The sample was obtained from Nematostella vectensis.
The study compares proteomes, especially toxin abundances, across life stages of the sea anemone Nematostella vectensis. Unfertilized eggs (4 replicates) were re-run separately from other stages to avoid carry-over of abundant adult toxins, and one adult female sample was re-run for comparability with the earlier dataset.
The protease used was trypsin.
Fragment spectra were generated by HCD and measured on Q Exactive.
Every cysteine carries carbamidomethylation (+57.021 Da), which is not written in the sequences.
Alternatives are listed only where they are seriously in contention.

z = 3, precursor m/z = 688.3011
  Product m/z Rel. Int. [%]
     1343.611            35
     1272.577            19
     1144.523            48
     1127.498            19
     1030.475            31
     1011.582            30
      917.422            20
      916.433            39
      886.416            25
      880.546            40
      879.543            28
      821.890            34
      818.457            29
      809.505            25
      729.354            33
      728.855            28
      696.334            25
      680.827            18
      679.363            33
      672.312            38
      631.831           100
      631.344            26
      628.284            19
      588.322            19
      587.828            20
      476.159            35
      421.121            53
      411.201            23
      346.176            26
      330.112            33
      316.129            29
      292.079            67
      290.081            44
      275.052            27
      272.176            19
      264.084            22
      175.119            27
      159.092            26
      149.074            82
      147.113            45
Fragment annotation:
147.113 y(1)
159.092 immonium W
264.084 a(2)
290.081 int. CE
292.079 b(2)
316.129 int. EW
421.121 b(3)
476.159 int. CEW
628.284 y(10)-NH3++
672.312 y(11)++
728.855 y(12)++
729.354 y(12)++ M+1
821.890 y(13)++
886.416 y(14)++
916.433 y(7)
1030.475 y(8)
1127.498 y(9)-NH3
1144.523 y(9)
1272.577 y(10)
1343.611 y(11)
Interpretation: MCEWLAQNNGYCNFKK - 99%
Modified residues: only the fixed ones | Monoisotopic mass: 2061.8859 Da | Matched intensity: 52% | Bonds covered: 9 of 15 | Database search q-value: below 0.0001 | Source protein: ShKT domain-containing protein (NEMVEDRAFT_v1g233799, A7T1A9) | Organism: Nematostella vectensis | Observed mass: 2061.881 Da | Residues whose order the peaks leave open: M1-C2, G10-K15